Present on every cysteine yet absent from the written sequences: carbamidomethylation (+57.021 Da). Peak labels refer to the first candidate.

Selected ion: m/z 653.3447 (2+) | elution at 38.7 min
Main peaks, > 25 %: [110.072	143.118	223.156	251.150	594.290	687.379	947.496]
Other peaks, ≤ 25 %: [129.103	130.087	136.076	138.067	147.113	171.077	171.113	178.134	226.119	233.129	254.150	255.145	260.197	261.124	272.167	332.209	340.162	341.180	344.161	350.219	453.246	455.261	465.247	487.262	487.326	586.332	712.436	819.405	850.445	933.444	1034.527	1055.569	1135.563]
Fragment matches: 272.167: y2+ +PR, 487.262: y5+ +GAS, 586.332: y6+ +V, 687.379: y7+ +T, 850.445: y8+ +Y, 1135.563: y11+ +TSP, 171.113: b2+ +GI, 947.496: b10+, 1034.527: b11+ +S, 255.145: y2-NH3+, 465.247: y9-H2O++, 254.150: b3-H2O+, 341.180: b4-H2O+, 143.118: a2+, 136.076: immonium Y
Likeliest peptide: GITSPYTVGASPR
Match probability: 0.99
PTMs: none | Mass error: +1.8 ppm | Matched intensity: 36% | Bond coverage: 7 of 12 | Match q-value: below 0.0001 | Measured neutral mass: 1304.675 Da | Order not fixed by the main ion series: G1-I2, T3-P5, G9-A10, P12-R13

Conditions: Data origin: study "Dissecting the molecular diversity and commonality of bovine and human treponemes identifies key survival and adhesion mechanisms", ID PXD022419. Conditions of this sample: material: cell pellet. Digestion was done with trypsin. Instrument: Q Exactive.